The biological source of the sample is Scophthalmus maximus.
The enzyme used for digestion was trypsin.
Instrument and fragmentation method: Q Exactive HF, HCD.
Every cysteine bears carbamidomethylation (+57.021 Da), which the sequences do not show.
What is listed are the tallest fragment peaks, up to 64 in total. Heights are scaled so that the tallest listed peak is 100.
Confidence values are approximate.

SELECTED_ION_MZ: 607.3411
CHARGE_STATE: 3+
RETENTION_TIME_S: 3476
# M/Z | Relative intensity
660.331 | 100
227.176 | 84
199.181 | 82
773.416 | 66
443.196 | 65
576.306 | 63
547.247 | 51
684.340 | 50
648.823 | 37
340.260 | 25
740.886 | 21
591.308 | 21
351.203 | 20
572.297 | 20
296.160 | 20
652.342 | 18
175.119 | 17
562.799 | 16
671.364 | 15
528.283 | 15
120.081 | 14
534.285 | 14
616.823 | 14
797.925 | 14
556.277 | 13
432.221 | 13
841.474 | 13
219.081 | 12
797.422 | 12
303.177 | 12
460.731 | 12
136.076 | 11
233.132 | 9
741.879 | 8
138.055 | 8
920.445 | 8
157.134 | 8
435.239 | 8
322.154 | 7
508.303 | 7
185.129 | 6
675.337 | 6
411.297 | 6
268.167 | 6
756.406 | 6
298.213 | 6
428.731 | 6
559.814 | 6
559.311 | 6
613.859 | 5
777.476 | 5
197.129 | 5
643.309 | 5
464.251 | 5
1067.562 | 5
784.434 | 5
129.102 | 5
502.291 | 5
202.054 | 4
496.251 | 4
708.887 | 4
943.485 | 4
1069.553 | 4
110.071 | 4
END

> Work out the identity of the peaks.
175.119: y1
322.154: y2
435.239: y3
572.297: y4
671.364: y5
841.474: y7
1067.562: y9
534.285: y9++
562.799: y10++
591.308: y11++
648.823: y12++
684.340: y13++
740.886: y14++
797.422: y15++
227.176: b2
340.260: b3
777.476: y7-CH4SO
502.291: y9-CH4SO++
559.311: y11-CH4SO++
616.823: y12-CH4SO++
652.342: y13-CH4SO++
675.337: y13-H2O++
708.887: y14-CH4SO++
199.181: a2
157.134: int. LA-CO
185.129: int. LA
298.213: int. ILA
411.297: int. IILA
110.071: immonium H
559.814: y11-CH4SO++ isotope
797.925: y15++ isotope

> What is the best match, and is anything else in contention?
- LIILAN[Deamidated]GGPEGLVHIM[Oxidation]R (99%)

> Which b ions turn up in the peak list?
b2 and b3.

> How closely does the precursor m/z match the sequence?
theoretical_mz=607.3415; error=-0.6 ppm.

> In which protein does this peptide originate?
Junction plakoglobin a (jupa, A0A8D3C927), residues 311 to 327; the same sequence is also encoded elsewhere (other genes: 1).

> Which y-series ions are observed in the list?
y1, y2, y3, y4, y5, y7, y9, y10, y11, y12, y13, y14 and y15.